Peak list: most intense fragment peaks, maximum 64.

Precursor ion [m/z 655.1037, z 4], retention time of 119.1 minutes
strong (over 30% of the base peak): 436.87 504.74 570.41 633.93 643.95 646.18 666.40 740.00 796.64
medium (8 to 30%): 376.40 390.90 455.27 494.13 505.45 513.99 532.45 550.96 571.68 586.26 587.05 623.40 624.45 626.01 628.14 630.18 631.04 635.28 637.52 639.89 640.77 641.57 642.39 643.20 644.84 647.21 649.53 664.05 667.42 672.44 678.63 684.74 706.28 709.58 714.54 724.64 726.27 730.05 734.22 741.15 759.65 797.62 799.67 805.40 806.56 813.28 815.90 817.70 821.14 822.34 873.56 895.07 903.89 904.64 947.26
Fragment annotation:
  740.00 y10++
  796.64 y11++
  570.41 b8++
  436.87 y5++
  666.40 y9++
  643.95 b9++
  873.56 b13++
  513.99 b7++
  815.90 b12++
  759.65 b11++
  726.27 b4
  376.40 y1
  532.45 y2
Plausible peptides:
1. (+229.16)-HYPVNSVIFC(+57.02)ALDPQDRK(+229.16), 0.99
Formula: C112[13C]8H187N29[15N]2O32S
Calculated monoisotopic mass: 2616.3888 Da
Matched intensity: 35%
Cleavages seen: 9 of 17
Organism: Homo sapiens
Measured neutral mass: 2616.386 Da
Order not fixed by the main ion series: H1-V4, N5-V7, C10-A11, P14-D16

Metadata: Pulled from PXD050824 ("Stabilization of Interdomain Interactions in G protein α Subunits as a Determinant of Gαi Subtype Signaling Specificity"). The sample was sourced from Homo sapiens. Enzyme used for proteolysis: trypsin. These are CID spectra acquired on Orbitrap Fusion. MS2 resolution: low (0.5 m/z tolerance).